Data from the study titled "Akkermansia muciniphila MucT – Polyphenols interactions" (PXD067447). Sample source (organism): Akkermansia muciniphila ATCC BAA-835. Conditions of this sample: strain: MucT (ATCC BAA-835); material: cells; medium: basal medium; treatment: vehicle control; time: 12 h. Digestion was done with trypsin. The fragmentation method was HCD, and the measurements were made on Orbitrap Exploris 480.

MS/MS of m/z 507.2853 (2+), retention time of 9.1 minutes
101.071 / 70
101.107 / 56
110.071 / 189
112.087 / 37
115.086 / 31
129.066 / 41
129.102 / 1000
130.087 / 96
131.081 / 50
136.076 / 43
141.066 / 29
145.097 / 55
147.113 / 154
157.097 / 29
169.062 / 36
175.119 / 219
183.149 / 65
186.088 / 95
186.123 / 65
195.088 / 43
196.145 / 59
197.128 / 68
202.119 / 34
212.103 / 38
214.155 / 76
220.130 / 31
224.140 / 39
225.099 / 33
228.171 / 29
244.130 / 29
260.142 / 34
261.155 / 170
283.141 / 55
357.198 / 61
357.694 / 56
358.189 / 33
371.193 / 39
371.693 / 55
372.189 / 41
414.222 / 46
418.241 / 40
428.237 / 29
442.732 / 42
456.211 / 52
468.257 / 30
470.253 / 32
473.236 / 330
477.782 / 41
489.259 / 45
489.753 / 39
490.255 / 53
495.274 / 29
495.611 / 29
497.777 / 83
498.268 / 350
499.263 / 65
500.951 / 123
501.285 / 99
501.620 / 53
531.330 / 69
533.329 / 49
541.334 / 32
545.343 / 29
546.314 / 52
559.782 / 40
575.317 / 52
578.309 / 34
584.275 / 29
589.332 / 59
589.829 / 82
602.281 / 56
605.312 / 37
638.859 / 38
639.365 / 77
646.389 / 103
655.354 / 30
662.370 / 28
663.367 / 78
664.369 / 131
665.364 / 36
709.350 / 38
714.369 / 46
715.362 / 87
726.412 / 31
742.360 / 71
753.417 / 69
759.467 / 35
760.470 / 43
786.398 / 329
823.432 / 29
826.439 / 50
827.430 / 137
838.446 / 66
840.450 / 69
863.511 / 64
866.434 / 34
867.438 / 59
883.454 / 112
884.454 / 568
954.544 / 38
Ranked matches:
  KVALEPDNK (99%)
Modified residues: none
Chemical formula: C44H76N12O15
Calculated monoisotopic mass: 1012.5553 Da
Precursor error: +0.7 ppm
Matched intensity: 31%
From protein: RNA polymerase sigma factor SigA (sigA, B2UM02)
Measured neutral mass: 1012.556 Da
Order not shown by the fragments: K1-V2, P6-D7
Annotated peaks: [(129.102, "y1-H2O"), (473.236, "y4"), (786.398, "y7"), (261.155, "y2"), (147.113, "y1"), (130.087, "y1-NH3"), (715.362, "y6"), (753.417, "b7"), (101.107, "a1"), (602.281, "y5"), (456.211, "y4-NH3"), (358.189, "y6^2"), (541.334, "b5"), (244.130, "y2-NH3"), (228.171, "b2")]